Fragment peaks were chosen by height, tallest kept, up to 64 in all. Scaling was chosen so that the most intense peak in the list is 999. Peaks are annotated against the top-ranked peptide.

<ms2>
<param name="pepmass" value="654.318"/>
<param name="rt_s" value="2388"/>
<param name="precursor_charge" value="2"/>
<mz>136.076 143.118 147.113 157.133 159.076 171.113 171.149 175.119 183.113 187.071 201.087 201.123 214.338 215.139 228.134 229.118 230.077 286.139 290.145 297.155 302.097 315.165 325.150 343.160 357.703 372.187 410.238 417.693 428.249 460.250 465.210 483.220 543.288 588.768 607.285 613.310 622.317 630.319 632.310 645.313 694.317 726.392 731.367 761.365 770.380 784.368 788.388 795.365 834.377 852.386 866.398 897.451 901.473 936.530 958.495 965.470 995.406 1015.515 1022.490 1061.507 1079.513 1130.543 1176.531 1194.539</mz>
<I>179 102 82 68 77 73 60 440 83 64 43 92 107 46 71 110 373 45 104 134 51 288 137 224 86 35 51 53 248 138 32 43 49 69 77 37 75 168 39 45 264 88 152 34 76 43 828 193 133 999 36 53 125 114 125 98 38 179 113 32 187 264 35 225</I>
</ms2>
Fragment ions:
y1 175.12
y2 290.15
y4 460.25
y5 607.29
y6 694.32
y7 795.37
y8 852.39
y9 965.47
y10 1022.49
y11 1079.51
y12 1194.54
b2 229.12
b3 286.14
b4 343.16
y5-64 543.29
y6-64 630.32
y7-64 731.37
y8-64 788.39
y8-18 834.38
y8-18^2 417.69
y9-64 901.47
y10-64 958.50
y11-64 1015.52
y11-18 1061.51
y12-64 1130.54
y12-18 1176.53
y12-18^2 588.77
b4-18 325.15
a2 201.12
a4 315.17
precursor-64^2 622.32
precursor-18^2 645.31
int GL-28 143.12
int GT 159.08
int GL 171.11
int GGL 228.13
int N[+0.9840]GG 230.08
Top candidate: LN[+0.9840]GGLGTSM[+15.9949]GLDR
Certainty: 0.99
Runners-up: n/a
Modifications: deamidation on N2 and oxidation on M9
Theoretical neutral mass: 1306.6187 Da
Precursor neutral mass: 1306.621 Da
Residues whose order the peaks leave open: G10-L11

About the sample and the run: Ancient dental calculus from individuals at archaeological sites in the Eastern Eurasian steppe was analysed by shotgun proteomics to detect dietary milk proteins. The aim was to date the onset of ruminant and horse dairying across about 5000 years. Conditions of this sample: organism: Homo sapiens (ancient); material: dental calculus; extract: demineralized, SP3 protein extraction. For digestion, trypsin was used. Measurements were performed with Q Exactive as the instrument.